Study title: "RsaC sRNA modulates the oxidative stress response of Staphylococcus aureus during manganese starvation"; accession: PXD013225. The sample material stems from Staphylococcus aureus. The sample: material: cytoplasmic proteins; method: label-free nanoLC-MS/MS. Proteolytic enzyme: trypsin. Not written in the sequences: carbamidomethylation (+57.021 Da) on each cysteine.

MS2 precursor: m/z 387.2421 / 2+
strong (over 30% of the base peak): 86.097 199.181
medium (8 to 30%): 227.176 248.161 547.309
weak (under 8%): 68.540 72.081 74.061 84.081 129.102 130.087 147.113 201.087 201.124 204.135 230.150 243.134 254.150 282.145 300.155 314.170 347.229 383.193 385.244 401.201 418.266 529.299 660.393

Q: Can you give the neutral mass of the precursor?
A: (m/z − 1.00728) × 2 = 772.470 Da.

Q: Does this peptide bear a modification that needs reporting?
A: None.

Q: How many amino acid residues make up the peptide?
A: 7 residues in total.

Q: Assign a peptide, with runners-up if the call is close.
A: LIEAVTK
Conf.: 99%

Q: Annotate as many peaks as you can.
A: immonium L/I at 86.097; a2 at 199.181; y5 at 547.309; y2 at 248.161; b2 at 227.176; y1-H2O at 129.102; y3 at 347.229; y6 at 660.393; y1 at 147.113; y4 at 418.266; internal EA at 201.087; y5-H2O at 529.299; immonium V at 72.081; y2-H2O at 230.150; immonium K-NH3 at 84.081; internal EAV at 300.155; internal IEA at 314.170; internal EAVT at 401.201; y4-NH3^2 at 201.124; internal EAV-H2O at 282.145; y1-NH3 at 130.087; internal IE at 243.134; immonium T at 74.061

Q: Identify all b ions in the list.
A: b2.

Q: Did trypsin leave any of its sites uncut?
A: No missed cleavages.

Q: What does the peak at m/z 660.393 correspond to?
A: You are looking at y6 at m/z 660.393, which corresponds to the last 6 residues (IEAVTK), charge 1+.

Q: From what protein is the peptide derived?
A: Large ribosomal subunit protein bL19 (rplS, P66082), residues 6 to 12.